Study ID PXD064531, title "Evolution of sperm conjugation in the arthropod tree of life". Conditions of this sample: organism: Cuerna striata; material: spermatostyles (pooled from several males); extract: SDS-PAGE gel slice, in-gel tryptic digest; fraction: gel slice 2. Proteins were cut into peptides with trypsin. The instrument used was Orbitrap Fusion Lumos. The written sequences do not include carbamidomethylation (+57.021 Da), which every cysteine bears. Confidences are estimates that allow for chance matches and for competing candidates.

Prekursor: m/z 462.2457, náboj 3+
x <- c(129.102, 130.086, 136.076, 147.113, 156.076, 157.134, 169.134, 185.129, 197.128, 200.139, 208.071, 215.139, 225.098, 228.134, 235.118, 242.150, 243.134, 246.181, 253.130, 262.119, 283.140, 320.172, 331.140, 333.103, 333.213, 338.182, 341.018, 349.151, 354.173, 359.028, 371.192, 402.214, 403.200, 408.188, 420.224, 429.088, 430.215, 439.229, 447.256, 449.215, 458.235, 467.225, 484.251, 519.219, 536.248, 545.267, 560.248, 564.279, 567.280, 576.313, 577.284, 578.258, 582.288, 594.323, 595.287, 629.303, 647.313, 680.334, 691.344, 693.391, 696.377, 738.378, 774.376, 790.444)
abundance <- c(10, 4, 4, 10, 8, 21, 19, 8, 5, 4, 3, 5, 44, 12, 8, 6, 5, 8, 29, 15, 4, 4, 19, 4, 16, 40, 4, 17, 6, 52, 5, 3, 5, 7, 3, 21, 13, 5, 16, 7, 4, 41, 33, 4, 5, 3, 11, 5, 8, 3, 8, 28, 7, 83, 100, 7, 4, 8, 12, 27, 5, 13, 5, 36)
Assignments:
y1 +K: 147.113
y2 +V: 246.181
y3 +S: 333.213
y4 +N: 447.256
y5 +F: 594.323
y6 +V: 693.391
y7 +P: 790.444
b2 +SH: 225.098
b3 +L: 338.182
b4 +E: 467.225
b5 +Q: 595.287
y1-H2O: 129.102
y1-NH3: 130.086
y5-H2O: 576.313
b3-H2O: 320.172
b4-H2O: 449.215
b5-NH3: 578.258
b7-NH3: 774.376
a4: 439.229
PV-CO internal: 169.134
PV internal: 197.128
LE-CO internal: 215.139
LE internal: 243.134
FN internal: 262.119
FNS-H2O internal: 331.140
FNS internal: 349.151
LEQ internal: 371.192
ID: SHLEQPVFNSVK
Certainty: 99%
Modified residues: none | Molecular formula: C62H97N17O19 | Theoretical neutral mass: 1383.7147 Da | Explained intensity: 62% | Bond coverage: 10 of 11 | Protein match: CoA-binding domain-containing protein (g.8941, A0A1B6EQS4) | Measured neutral mass: 1383.715 Da | Order taken from the database: S1-H2